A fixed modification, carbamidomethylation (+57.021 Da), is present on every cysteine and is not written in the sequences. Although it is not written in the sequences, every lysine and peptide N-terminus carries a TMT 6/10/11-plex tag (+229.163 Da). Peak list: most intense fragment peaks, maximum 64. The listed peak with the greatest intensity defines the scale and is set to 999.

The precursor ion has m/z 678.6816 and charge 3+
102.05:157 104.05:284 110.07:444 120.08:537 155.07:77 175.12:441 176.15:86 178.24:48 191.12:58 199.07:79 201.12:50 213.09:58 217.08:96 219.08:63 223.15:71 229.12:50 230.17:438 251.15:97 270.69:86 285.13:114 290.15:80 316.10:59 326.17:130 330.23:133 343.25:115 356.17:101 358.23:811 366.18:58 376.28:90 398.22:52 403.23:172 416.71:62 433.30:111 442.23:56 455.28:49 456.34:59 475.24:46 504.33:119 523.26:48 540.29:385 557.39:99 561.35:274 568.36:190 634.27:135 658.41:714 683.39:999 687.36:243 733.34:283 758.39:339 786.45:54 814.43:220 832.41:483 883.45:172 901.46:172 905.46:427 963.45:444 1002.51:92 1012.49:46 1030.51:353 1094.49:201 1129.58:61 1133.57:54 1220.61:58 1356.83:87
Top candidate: QPLDMSEVFAFHLDR
Reliability: 99%
Mods: only the fixed ones
Formula: C89[13C]4H141N22[15N]O26S
Calculated mass: 2033.0243 Da
Mass error: -0.7 ppm
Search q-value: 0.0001
Source protein: Golgi-associated kinase 1B (GASK1B, Q6UWH4)
Taxon: Homo sapiens
Residues whose order the peaks leave open: none
What each peak is:
- imm. E, 102.05
- imm. M, 104.05
- imm. H, 110.07
- imm. F, 120.08
- y1, 175.12
- int. SE-H2O, 199.07
- int. LD-CO, 201.12
- int. SE, 217.08
- int. MS, 219.08
- int. HL-CO, 223.15
- int. LD, 229.12
- intact tag, 230.17
- int. HL, 251.15
- int. FH, 285.13
- y2, 290.15
- int. PLD, 326.17
- a1, 330.23
- int. AFH, 356.17
- b1, 358.23
- int. HLD, 366.18
- int. FHL, 398.22
- y3, 403.23
- b2, 455.28
- y4-NH3, 523.26
- y4, 540.29
- b3, 568.36
- b4, 683.39
- y5, 687.36
- y6, 758.39
- b5, 814.43
- b6-H2O, 883.45
- b6, 901.46
- y7, 905.46
- a7, 1002.51
- b7-H2O, 1012.49
- b7, 1030.51
- b8, 1129.58
- y9, 1133.57
- y10, 1220.61

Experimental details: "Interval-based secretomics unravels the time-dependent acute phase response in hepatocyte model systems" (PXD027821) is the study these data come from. Sample species: Homo sapiens. Secretomes dried, processed by SP3, digested with trypsin/LysC, TMT-labelled, pooled, high-pH reversed-phase fractionated into 8 fractions; nanoLC C18 50 cm, DDA on Q Exactive Plus or Orbitrap Fusion Lumos. Conditions of this sample: material: secretome (cell culture supernatant). The protease used was trypsin.